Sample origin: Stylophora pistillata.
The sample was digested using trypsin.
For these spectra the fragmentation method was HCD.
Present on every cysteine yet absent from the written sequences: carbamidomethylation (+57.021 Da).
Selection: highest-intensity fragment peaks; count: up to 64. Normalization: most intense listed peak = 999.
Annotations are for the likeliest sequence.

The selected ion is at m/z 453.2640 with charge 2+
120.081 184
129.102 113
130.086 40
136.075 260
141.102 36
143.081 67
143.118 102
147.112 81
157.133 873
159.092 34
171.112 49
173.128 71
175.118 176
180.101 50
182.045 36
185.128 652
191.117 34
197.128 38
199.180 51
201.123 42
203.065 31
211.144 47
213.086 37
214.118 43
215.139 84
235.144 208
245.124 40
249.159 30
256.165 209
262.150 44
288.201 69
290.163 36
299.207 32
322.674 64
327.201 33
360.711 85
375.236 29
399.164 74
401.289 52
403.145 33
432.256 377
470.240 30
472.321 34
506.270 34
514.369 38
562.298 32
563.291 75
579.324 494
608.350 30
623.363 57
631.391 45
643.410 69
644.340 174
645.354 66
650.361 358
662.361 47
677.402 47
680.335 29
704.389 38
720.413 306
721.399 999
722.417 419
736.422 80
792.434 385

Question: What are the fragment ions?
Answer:
m/z 175.12: y_1
m/z 262.15: y_2
m/z 375.24: y_3
m/z 432.26: y_4
m/z 579.32: y_5
m/z 290.16: y_5++
m/z 650.36: y_6
m/z 721.40: y_7
m/z 792.43: y_8
m/z 185.13: b_2
m/z 256.17: b_3
m/z 327.20: b_4
m/z 245.12: y_2-NH3
m/z 562.30: y_5-NH3
m/z 157.13: a_2
m/z 299.21: a_4
m/z 143.08: internal-AA
m/z 143.12: internal-GI-CO
m/z 171.11: internal-GI
m/z 173.13: internal-IS-CO
m/z 201.12: internal-IS
m/z 214.12: internal-AAA
m/z 120.08: imm F

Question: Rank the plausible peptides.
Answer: LAAAFGISR (99%)

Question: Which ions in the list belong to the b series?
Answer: b2, b3 and b4.

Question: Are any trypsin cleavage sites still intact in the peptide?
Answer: No missed cleavages.

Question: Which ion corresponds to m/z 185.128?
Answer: You are looking at b_2 at m/z 185.128, which corresponds to the first 2 residues (LA), charge 1+.